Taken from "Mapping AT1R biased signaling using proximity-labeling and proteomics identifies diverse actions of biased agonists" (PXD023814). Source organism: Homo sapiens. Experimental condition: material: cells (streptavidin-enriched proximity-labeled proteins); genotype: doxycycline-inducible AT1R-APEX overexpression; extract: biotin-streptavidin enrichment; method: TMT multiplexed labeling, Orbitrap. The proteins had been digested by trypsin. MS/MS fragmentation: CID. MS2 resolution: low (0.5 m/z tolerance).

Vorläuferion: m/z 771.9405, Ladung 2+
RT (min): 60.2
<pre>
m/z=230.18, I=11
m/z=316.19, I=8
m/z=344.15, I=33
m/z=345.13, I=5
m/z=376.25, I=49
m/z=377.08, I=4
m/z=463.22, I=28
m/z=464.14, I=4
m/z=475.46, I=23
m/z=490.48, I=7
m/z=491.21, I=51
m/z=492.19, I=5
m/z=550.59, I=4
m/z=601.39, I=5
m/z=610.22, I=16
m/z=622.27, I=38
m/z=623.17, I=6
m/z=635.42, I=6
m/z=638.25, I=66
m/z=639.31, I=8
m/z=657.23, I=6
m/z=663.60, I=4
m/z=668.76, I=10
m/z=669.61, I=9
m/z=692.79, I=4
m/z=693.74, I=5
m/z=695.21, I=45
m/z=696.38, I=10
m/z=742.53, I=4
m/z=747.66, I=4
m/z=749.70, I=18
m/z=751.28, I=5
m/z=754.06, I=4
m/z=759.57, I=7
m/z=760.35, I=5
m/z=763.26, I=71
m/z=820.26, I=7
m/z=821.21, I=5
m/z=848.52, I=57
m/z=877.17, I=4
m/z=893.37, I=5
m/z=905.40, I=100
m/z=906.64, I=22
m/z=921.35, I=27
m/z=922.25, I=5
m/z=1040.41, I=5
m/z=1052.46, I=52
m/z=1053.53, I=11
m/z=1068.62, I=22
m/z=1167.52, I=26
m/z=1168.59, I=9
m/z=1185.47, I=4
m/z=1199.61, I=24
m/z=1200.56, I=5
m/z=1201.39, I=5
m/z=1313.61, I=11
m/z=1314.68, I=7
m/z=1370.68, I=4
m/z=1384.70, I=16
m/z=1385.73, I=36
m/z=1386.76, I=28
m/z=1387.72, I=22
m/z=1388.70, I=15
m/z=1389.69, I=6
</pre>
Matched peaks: 376.25 y1 +K[TMT6plex] | 475.46 y2 +V | 622.27 y3 +F | 751.28 y4 +E | 848.52 y5 +P | 905.40 y6 +G | 1052.46 y7 +F | 1199.61 y8 +F | 344.15 b1 +[TMT6plex]-N | 491.21 b2 +F | 638.25 b3 +F | 695.21 b4 +G | 921.35 b6 +PE | 1068.62 b7 +F | 1167.52 b8 +V | 316.19 a1 | 463.22 a2 | 610.22 a3 | 893.37 a6 | 1040.41 a7 | 763.26 parent-H2O^2 | 377.08 y1+i | 492.19 b2+i | 623.17 y3+i | 639.31 b3+i | 696.38 b4+i | 922.25 b6+i | 1053.53 y7+i | 1168.59 b8+i | 1200.56 y8+i
Suggested sequence: [TMT6plex]-NFFGPEFVK[TMT6plex]
Confidence in the match: 0.99
PTMs: a TMT 6/10/11-plex tag on the N-terminus and a TMT 6/10/11-plex tag on K9
Monoisotopic mass: 1541.8648 Da
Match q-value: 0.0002
Organism: Homo sapiens
Neutral mass: 1541.866 Da